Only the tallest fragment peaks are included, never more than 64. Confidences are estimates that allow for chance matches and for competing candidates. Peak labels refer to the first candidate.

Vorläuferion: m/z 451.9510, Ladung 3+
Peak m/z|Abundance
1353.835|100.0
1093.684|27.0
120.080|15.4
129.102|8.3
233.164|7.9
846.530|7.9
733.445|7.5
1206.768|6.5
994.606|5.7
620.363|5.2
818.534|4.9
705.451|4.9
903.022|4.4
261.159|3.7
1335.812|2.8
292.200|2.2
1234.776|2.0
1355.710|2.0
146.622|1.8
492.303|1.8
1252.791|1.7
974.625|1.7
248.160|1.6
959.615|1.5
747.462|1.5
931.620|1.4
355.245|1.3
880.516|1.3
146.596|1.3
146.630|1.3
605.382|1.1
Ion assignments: y2 at 248.160; y8 at 994.606; y9 at 1093.684; y10 at 1206.768; b2 at 261.159; b7 at 880.516; b10 at 1234.776; a2 at 233.164; prec at 1353.835; int(VVR) at 355.245; int(VVRH) at 492.303; imm F at 120.080
Peptide matches:
#1 FLVVRHQLLKT, 0.99
PTMs: none | Precursor error: +1.4 ppm | Bond coverage: 6 of 10 | Source protein: Cytochrome c oxidase subunit 7C, mitochondrial (COX7C, P15954) | Taxon: Homo sapiens | Order not fixed by the main ion series: V4-Q7

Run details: Sample origin: Homo sapiens. Sample details: run type: fraction series; strain: SK-N-MC expressing HLA-A*02:01; material: cells; health: Ewing sarcoma; treatment: untreated; extract: HLA class I peptides (bb7.2 immunoprecipitation); fraction: 1. Measurement was carried out with no protease digestion. The mass spectrometer was Orbitrap Fusion.